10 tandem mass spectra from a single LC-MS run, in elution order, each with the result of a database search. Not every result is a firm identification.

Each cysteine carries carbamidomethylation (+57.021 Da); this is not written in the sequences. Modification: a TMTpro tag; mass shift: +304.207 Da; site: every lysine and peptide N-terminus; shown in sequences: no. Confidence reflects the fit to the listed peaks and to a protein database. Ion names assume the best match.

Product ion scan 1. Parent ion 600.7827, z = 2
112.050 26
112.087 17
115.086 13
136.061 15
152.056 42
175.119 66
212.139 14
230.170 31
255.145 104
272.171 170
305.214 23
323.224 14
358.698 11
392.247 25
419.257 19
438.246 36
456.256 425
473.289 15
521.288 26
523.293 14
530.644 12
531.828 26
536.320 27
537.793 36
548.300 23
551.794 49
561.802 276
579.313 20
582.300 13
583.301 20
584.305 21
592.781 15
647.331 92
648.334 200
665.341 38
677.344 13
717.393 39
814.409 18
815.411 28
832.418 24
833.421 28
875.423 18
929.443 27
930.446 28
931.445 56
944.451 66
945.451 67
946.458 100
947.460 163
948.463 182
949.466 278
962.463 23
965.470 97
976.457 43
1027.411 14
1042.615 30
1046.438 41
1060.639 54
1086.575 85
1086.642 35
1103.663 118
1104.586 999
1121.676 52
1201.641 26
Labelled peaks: y1 175.119 | y2 272.171 | y4 456.256 | b1 392.247 | b2 521.288 | y2-NH3 255.145 | y4-H2O 438.246 | y6-H3PO4 582.300 | b4-H3PO4 647.331 | p-H3PO4^2 551.794 | R-NH3 immonium 112.087 | cleaved tag 305.214
Candidates:
1) SEGS(ph)PSPR	moderate
2) SEGSPS(ph)PR	very weak
Positional isomers that this scan does not fully resolve.
Measured neutral mass: 1199.551 Da

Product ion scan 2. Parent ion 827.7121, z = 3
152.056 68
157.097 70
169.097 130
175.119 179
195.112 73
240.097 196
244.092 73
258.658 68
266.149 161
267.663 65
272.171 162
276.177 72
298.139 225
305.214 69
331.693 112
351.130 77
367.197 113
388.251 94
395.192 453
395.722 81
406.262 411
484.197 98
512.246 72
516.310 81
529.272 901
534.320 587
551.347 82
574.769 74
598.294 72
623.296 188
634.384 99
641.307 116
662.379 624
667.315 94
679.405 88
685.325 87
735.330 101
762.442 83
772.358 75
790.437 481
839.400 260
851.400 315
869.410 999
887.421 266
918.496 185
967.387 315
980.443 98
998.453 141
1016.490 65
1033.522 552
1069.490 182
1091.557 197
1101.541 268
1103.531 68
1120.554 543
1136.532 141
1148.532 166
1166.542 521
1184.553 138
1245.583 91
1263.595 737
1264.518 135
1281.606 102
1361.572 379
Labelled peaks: y1 175.119 | y4 529.272 | y8 967.387 | y8^2 484.197 | y11 1264.518 | y12 1361.572 | b1 406.262 | b2 534.320 | b3 662.379 | b4 790.437 | b5 918.496 | b6 1033.522 | b7 1120.554 | y4-NH3 512.246 | y5-H3PO4 598.294 | y6-H3PO4 685.325 | y7-H3PO4 772.358 | y8-H3PO4 869.410 | y9-H3PO4 998.453 | y10-H3PO4 1069.490 | y11-H3PO4 1166.542 | y12-H3PO4 1263.595 | b2-H2O 516.310 | b6-NH3 1016.490 | b7-NH3 1103.531 | a3 634.384 | a4 762.442 | int PA 169.097 | int PP 195.112 | int QD 244.092 | int PPA 266.149 | int PAE 298.139 | int PPAE 395.192 | cleaved tag 305.214
Candidates:
1) TQQQQDSPPAEPSSS(ph)PQER	strong
PTMs: phosphorylation on S15 | Measured neutral mass: 2480.114 Da

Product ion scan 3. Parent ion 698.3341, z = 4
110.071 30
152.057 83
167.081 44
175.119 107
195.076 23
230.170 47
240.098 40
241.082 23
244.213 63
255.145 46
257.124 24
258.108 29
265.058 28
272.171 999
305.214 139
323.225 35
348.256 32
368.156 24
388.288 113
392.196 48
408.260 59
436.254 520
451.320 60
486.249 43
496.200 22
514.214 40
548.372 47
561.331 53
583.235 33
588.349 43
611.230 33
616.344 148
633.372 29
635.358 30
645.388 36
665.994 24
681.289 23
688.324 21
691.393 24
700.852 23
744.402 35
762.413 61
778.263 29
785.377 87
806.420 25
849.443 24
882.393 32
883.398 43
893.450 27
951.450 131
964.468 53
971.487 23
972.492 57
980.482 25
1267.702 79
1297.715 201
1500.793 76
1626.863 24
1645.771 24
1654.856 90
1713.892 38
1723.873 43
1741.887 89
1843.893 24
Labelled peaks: y1 175.119 | y2 272.171 | y6 688.324 | y7 785.377 | b1 436.254 | b4 762.413 | b5 849.443 | b6 964.468 | b9 1654.856 | b10 1741.887 | y2-NH3 255.145 | y9-H3PO4 951.450 | y14-H3PO4 1843.893 | b3-H2O 616.344 | b4-H2O 744.402 | b10-H2O 1723.873 | a1 408.260 | a9 1626.863 | a10 1713.892 | int PS(ph) 265.058 | int PTAED 514.214 | int EEK 691.393 | int DEEK 806.420 | cleaved tag 305.214
Candidates:
1) MPTQSDEEKSPS(ph)PTAEDPR	strong
PTMs: phosphorylation on S12 | Measured neutral mass: 2789.307 Da

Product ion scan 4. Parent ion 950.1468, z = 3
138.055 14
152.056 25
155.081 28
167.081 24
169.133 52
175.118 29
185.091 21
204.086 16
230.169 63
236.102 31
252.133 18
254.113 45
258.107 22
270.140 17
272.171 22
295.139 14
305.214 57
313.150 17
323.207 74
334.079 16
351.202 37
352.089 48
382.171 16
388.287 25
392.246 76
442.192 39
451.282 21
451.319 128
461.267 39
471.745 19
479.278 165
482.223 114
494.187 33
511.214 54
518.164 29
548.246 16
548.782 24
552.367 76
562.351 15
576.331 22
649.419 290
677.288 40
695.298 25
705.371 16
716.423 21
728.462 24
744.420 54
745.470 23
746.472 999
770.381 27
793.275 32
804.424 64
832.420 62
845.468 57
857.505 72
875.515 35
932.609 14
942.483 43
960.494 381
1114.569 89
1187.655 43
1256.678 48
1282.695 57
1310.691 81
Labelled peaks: y1 451.319 | y2 552.367 | y3 649.419 | y4 746.472 | y5 875.515 | y8 1187.655 | b1 392.246 | b2 479.278 | b3 576.331 | b5 744.420 | b6 845.468 | b7 960.494 | b9 1114.569 | b11 1310.691 | y4-H2O 728.462 | y5-H2O 857.505 | y9-H3PO4 1256.678 | b2-H2O 461.267 | b7-H2O 942.483 | a2 451.282 | a5 716.423 | a11 1282.695 | int PG 155.081 | int SP-H2O 167.081 | int SP 185.091 | int PGP 252.133 | int QE 258.107 | int PSQ-H2O 295.139 | int PSQ 313.150 | int PSS(ph)-H2O 334.079 | int PGPV 351.202 | int PSS(ph) 352.089 | int PSQE 442.192 | int PPATD 482.223 | cleaved tag 305.214
Candidates:
1) SSPPATDPGPVPSS(ph)PSQEPPTK	strong
PTMs: phosphorylation on S14 | Measured neutral mass: 2847.419 Da

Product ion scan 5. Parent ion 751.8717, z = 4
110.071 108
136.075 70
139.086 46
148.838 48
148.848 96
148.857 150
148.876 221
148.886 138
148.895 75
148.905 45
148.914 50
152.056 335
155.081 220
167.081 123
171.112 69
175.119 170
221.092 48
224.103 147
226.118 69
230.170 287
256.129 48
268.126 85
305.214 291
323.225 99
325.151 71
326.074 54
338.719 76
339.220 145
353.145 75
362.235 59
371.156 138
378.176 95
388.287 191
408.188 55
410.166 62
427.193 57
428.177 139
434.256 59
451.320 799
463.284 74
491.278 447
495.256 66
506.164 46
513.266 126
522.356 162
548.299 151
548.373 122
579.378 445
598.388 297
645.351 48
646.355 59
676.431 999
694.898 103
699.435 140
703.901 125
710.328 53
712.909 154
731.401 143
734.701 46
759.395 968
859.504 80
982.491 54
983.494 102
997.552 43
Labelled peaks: y1 451.320 | y2 522.356 | y3 579.378 | y4 676.431 | y4^2 338.719 | b1 362.235 | b2 491.278 | b4 645.351 | b5 759.395 | b8-H3PO4 982.491 | a2 463.284 | a5 731.401 | int PG 155.081 | int GI 171.112 | int GPA 226.118 | int PGT 256.129 | int PGTD 371.156 | int PGTDG 428.177 | cleaved tag 305.214
Candidates:
1) GEPGNPGS(ph)PGPAGASGNPGTDGIPGAK	strong
PTMs: phosphorylation on S8 | Measured neutral mass: 3003.458 Da

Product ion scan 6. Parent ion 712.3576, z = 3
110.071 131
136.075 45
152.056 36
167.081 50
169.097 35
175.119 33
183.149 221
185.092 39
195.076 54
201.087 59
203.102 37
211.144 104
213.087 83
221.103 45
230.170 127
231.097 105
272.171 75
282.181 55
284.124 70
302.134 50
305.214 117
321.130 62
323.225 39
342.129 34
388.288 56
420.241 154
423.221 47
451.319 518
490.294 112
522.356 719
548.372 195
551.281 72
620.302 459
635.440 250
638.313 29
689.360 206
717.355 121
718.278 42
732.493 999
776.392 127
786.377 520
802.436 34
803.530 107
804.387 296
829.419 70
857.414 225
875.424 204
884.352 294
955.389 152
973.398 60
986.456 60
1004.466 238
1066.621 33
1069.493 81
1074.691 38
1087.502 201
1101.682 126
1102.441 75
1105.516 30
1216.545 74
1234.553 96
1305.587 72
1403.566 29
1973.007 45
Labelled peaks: y1 451.319 | y2 522.356 | y3 635.440 | y4 732.493 | y5 803.530 | b1 420.241 | b2 551.281 | b3 718.278 | b6 973.398 | b7 1102.441 | b10 1403.566 | b3-H3PO4 620.302 | b4-H3PO4 717.355 | b5-H3PO4 804.387 | b5-H2O 884.352 | b6-H3PO4 875.424 | b6-H2O 955.389 | b7-H3PO4 1004.466 | b8-H3PO4 1105.516 | b9-H3PO4 1234.553 | b10-H3PO4 1305.587 | int PS-H2O 167.081 | int AP 169.097 | int PL-CO 183.149 | int PS 185.092 | int AE 201.087 | int ET-CO 203.102 | int PL 211.144 | int ET-H2O 213.087 | int ET 231.097 | int APL 282.181 | int AET-H2O 284.124 | int AET 302.134 | cleaved tag 305.214
Candidates:
1) DMS(ph)PSAETEAPLAK	very strong
PTMs: phosphorylation on S3 | Measured neutral mass: 2134.051 Da

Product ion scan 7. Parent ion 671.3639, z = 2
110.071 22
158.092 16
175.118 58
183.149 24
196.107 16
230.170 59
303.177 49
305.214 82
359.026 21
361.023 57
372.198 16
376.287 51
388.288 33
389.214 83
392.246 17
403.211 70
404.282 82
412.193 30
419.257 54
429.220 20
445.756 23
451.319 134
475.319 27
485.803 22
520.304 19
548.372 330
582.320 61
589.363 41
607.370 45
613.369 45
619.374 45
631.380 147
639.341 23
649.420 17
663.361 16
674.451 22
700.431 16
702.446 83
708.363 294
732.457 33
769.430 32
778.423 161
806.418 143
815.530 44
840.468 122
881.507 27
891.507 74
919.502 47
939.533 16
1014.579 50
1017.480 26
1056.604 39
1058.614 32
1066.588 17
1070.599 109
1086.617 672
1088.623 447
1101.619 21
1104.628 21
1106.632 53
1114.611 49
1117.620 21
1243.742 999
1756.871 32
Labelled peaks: y1 175.118 | y3 303.177 | b1 404.282 | b2 475.319 | b4 589.363 | b5 702.446 | b6 815.530 | y1-NH3 158.092 | y4-H3PO4 372.198 | y5-H3PO4 429.220 | y9-H3PO4 769.430 | y10-H3PO4 840.468 | a1 376.287 | a5 674.451 | cleaved tag 305.214
Candidates:
1) VAGGLLGS(ph)GAR	strong
PTMs: phosphorylation on S8 | Measured neutral mass: 1340.713 Da

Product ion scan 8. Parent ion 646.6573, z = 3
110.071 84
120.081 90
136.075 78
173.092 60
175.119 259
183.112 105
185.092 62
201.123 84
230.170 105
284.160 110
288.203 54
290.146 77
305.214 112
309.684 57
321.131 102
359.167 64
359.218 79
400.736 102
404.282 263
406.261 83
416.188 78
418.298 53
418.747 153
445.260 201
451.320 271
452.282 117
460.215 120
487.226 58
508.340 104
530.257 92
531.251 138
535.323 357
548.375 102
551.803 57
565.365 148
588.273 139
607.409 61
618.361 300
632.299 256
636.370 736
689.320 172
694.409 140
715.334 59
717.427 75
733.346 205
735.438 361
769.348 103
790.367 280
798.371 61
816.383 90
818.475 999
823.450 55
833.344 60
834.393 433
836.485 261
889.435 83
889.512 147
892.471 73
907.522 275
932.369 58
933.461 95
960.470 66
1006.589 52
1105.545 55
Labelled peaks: y1 175.119 | y2 290.146 | y8 932.369 | b1 404.282 | b2 535.323 | b3 636.370 | b4 735.438 | b5 836.485 | b6 907.522 | b7 1006.589 | y3-H3PO4 359.167 | y4-H3PO4 460.215 | y5-H3PO4 531.251 | y6-H3PO4 632.299 | y7-H3PO4 733.346 | y8-H3PO4 834.393 | y9-H3PO4 933.461 | y11-H3PO4 1105.545 | b3-H2O 618.361 | b4-H2O 717.427 | b5-H2O 818.475 | b6-H2O 889.512 | int TA 173.092 | int TV-H2O 183.112 | int TV 201.123 | cleaved tag 305.214
Candidates:
1) VMTVTAVTTTATS(ph)DR	strong
2) VMTVTAVTTTAT(ph)SDR	very weak
Positional isomers that this scan does not fully resolve.
PTMs: phosphorylation on S13 | Measured neutral mass: 1936.950 Da

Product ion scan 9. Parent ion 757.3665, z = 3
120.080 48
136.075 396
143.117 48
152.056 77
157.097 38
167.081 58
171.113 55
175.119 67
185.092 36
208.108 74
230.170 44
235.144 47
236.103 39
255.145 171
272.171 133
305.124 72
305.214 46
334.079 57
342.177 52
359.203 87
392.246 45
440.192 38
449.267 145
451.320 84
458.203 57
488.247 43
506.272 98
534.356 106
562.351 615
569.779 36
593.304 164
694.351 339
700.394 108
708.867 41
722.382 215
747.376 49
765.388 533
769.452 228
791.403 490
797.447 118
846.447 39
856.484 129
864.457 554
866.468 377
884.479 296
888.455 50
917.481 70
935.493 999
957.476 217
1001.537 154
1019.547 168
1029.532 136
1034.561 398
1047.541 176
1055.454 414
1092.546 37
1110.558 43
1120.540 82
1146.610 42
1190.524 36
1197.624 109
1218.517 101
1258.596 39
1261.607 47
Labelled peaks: y1 175.119 | y2 272.171 | y3 359.203 | y4 506.272 | y5 593.304 | y6 694.351 | y7 765.388 | y8 864.457 | y9 935.493 | y10 1034.561 | y11 1197.624 | b1 392.246 | b2 449.267 | b3 562.351 | b4 722.382 | y2-NH3 255.145 | y3-NH3 342.177 | y7-H2O 747.376 | y8-H2O 846.447 | y9-H2O 917.481 | b5-H3PO4 791.403 | b6-H3PO4 888.455 | b7-H2O 1055.454 | b8-H2O 1218.517 | a3 534.356 | int GL-CO 143.117 | int PS-CO 157.097 | int PS-H2O 167.081 | int GL 171.113 | int PS 185.092 | F immonium 120.080 | Y immonium 136.075 | cleaved tag 305.214
Candidates:
1) SGLCS(ph)PSYVAVATSFSPR	very strong
PTMs: phosphorylation on S5 | Measured neutral mass: 2269.078 Da

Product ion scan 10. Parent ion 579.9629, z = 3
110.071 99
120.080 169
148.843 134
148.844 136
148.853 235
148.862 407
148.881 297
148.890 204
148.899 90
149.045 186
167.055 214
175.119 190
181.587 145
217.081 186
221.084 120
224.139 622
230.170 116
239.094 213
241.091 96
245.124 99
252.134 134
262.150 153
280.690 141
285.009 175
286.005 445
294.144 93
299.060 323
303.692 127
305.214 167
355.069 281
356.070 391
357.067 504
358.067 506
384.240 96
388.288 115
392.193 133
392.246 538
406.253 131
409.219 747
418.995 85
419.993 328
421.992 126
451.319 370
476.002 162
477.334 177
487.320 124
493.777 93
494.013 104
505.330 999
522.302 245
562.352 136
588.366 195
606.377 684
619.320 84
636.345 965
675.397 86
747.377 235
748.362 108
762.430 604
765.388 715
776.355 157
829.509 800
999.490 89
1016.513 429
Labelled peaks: y1 175.119 | y2 262.150 | y3 409.219 | y4 522.302 | y5 636.345 | y6 765.388 | b1 392.246 | b2 505.330 | b3 606.377 | y2-NH3 245.124 | y3-NH3 392.193 | y5-NH3 619.320 | y6-H2O 747.377 | y6-NH3 748.362 | b2-H2O 487.320 | b3-H2O 588.366 | b4-H3PO4 675.397 | b5-H3PO4 762.430 | a2 477.334 | F immonium 120.080 | cleaved tag 305.214
Candidates:
1) SLTS(ph)SLENIFSR	weak
2) SLTSS(ph)LENIFSR	weak
Positional isomers that this scan does not fully resolve.
Measured neutral mass: 1736.867 Da

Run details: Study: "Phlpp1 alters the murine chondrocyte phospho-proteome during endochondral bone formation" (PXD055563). The biological source of the sample is Mus musculus. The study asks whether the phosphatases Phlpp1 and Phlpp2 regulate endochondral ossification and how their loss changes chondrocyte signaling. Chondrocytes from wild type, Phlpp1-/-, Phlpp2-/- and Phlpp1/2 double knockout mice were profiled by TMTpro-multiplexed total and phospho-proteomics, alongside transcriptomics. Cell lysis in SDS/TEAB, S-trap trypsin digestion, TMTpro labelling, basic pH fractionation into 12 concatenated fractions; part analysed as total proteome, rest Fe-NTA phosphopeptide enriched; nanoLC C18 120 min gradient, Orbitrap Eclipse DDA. The sample: material: chondrocytes; extract: phosphopeptide enriched (Fe-NTA); fraction: 03. Digestion protease: trypsin.